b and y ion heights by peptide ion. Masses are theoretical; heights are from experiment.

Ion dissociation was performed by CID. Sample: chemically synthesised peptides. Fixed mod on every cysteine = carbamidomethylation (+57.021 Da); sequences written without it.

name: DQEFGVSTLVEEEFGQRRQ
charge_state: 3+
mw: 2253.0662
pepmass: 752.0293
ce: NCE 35
m/e       int       annotation
=============================
230.143   1         y3 2+
244.093   7         b2
294.172   1         y4 2+
303.178   1         y2
373.135   9         b3
396.217   1         y6 2+
459.279   1         y3
520.204   6         b4
525.260   1         y8 2+
577.225   2         b5
587.337   1         y4
589.781   3         y9 2+
639.315   4         y10 2+
644.359   2         y5
676.294   7         b6
695.857   4         y11 2+
746.381   1         y12 2+
789.897   41        y13 2+
791.427   7         y6
839.431   14        y14 2+
867.942   82        y15 2+
920.470   2         y7
941.476   89        y16 2+
976.455   1         b17 2+
977.457   1         b9
1005.998  100       y17 2+
1049.512  1         y8
1070.027  1         y18 2+
1178.555  1         y9
1205.568  1         b11
1277.623  1         y10
1334.611  1         b12
1390.707  1         y11

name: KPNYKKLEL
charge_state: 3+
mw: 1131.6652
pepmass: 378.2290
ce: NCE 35
m/e       int       annotation
=============================
132.102   3         y1
226.155   1         b2
252.134   1         b4 2+
261.145   1         y2
315.713   1         y5 2+
316.182   1         b5 2+
380.229   1         b6 2+
397.245   1         y6 2+
436.771   1         b7 2+
454.266   1         y7 2+
502.792   100       y8 2+
503.261   100       b4
630.419   1         y5
631.356   1         b5
759.451   1         b6
793.482   1         y6
907.525   1         y7

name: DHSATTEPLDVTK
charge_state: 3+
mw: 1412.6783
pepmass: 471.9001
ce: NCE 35
m/e       int       annotation
=============================
147.113   1         y1
248.160   1         y2
253.093   1         b2
256.609   1         b5 2+
288.174   1         y5 2+
307.132   1         b6 2+
336.700   100       y6 2+
347.229   1         y3
371.654   32        b7 2+
401.221   6         y7 2+
411.162   2         b4
420.180   3         b8 2+
451.745   21        y8 2+
462.256   7         y4
502.269   1         y9 2+
512.210   6         b5
534.236   1         b10 2+
537.787   1         y10 2+
575.340   3         y5
581.304   1         y11 2+
583.770   3         b11 2+
613.258   8         b6
634.294   2         b12 2+
649.833   2         y12 2+
672.393   82        y6
742.300   35        b7
801.435   3         y7
839.353   1         b8
902.483   1         y8
952.437   1         b9

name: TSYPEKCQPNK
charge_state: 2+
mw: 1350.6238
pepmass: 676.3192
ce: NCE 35
m/e       int       annotation
=============================
261.156   2         y2
323.652   2         y5 2+
352.150   2         b3
358.208   20        y3
387.700   1         y6 2+
433.689   1         b7 2+
449.203   1         b4
452.221   2         y7 2+
486.267   2         y4
497.719   1         b8 2+
500.748   100       y8 2+
546.245   1         b9 2+
578.246   2         b5
582.279   89        y9 2+
625.795   12        y10 2+
646.298   17        y5
706.341   1         b6
774.393   16        y6
866.371   3         b7
903.435   9         y7
994.430   22        b8
1000.488  99        y8
1091.483  1         b9
1163.551  6         y9
1205.526  5         b10
1250.583  1         y10

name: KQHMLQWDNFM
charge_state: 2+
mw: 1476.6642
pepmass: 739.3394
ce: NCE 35
m/e       int       annotation
=============================
257.161   2         b2
297.127   5         y2
383.705   1         b6 2+
394.220   5         b3
411.170   2         y3
476.745   1         b7 2+
525.260   9         b4
526.197   5         y4
534.258   5         b8 2+
591.280   11        b9 2+
611.263   1         y9 2+
638.344   22        b5
664.814   100       b10 2+
675.292   6         y10 2+
712.276   15        y5
766.403   21        b6
840.334   9         y6
952.482   17        b7
953.419   12        y7
1067.509  17        b8
1084.459  3         y8
1181.552  7         b9
1221.518  6         y9
1328.620  1         b10
1349.577  1         y10

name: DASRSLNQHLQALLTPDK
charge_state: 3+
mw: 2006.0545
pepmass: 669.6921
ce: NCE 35
m/e       int       annotation
=============================
187.071   1         b2
259.122   1         b5 2+
262.140   5         y2
274.103   2         b3
359.193   38        y3
379.226   2         y7 2+
430.204   4         b4
436.715   4         b8 2+
443.256   3         y8 2+
460.240   20        y4
499.798   6         y9 2+
505.244   63        b9 2+
517.237   4         b5
561.786   69        b10 2+
568.327   21        y10 2+
573.324   18        y5
625.815   100       b11 2+
630.321   13        b6
661.334   71        b12 2+
686.408   17        y6
689.378   5         y12 2+
717.876   71        b13 2+
744.363   18        b7
745.920   21        y13 2+
757.445   37        y7
774.418   69        b14 2+
789.436   13        y14 2+
824.942   53        b15 2+
867.487   16        y15 2+
872.422   39        b8
873.468   26        b16 2+
885.504   49        y8
911.003   10        y16 2+
930.982   51        b17 2+
946.521   4         y17 2+
998.588   35        y9
1009.481  15        b9
1122.565  6         b10
1135.647  5         y10
1250.624  1         b11
1321.661  1         b12
1434.745  1         b13

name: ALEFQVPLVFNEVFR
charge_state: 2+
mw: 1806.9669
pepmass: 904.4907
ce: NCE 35
m/e       int       annotation
=============================
314.171   2         b3
322.187   2         y2
421.256   1         y3
455.743   1         y7 2+
461.239   3         b4
512.285   1         y8 2+
550.298   1         y4
589.298   7         b5
664.341   6         y5
674.375   1         y11 2+
688.366   48        b6
785.419   1         b7
811.410   21        y6
812.430   13        y13 2+
898.503   1         b8
910.478   2         y7
997.572   16        b9
1023.562  1         y8
1120.615  100       y9
1144.640  3         b10
1219.683  14        y10
1258.683  1         b11
1347.742  5         y11
1387.726  1         b12
1486.794  2         b13
1494.810  1         y12
1623.853  1         y13
1633.862  1         b14

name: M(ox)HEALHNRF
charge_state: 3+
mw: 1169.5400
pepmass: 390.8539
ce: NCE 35
m/e       int       annotation
=============================
166.086   5         y1
243.094   2         b4 2+
285.102   22        b2
287.148   68        y4 2+
322.187   7         y2
343.690   3         y5 2+
368.166   21        b6 2+
379.209   76        y6 2+
414.144   11        b3
425.187   7         b7 2+
436.230   80        y3
443.730   84        y7 2+
485.181   21        b4
503.238   25        b8 2+
512.260   100       y8 2+
573.289   32        y4
598.265   33        b5
686.373   3         y5
757.410   4         y6
886.453   1         y7

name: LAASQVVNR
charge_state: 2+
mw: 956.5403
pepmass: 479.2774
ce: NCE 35
m/e       int       annotation
=============================
175.119   10        y1
185.128   36        b2
244.153   1         y4 2+
256.166   15        b3
289.162   21        y2
308.182   8         y5 2+
343.198   17        b4
351.698   3         y6 2+
387.217   41        y7 2+
388.230   75        y3
422.735   13        y8 2+
471.256   100       b5
487.299   76        y4
570.325   18        b6
615.357   48        y5
669.393   9         b7
702.389   44        y6
773.426   79        y7
783.436   7         b8
844.464   8         y8

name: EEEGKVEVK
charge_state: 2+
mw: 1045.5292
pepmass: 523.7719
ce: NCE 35
m/e       int       annotation
=============================
147.113   2         y1
246.181   100       y2
259.092   13        b2
287.129   2         b5 2+
301.697   1         y5 2+
330.208   17        y6 2+
375.224   9         y3
388.135   18        b3
394.729   19        y7 2+
401.185   8         b7 2+
445.157   7         b4
459.251   28        y8 2+
474.292   29        y4
573.251   5         b5
602.387   5         y5
659.409   26        y6
672.320   8         b6
788.451   30        y7
801.362   77        b7
900.431   49        b8
917.494   11        y8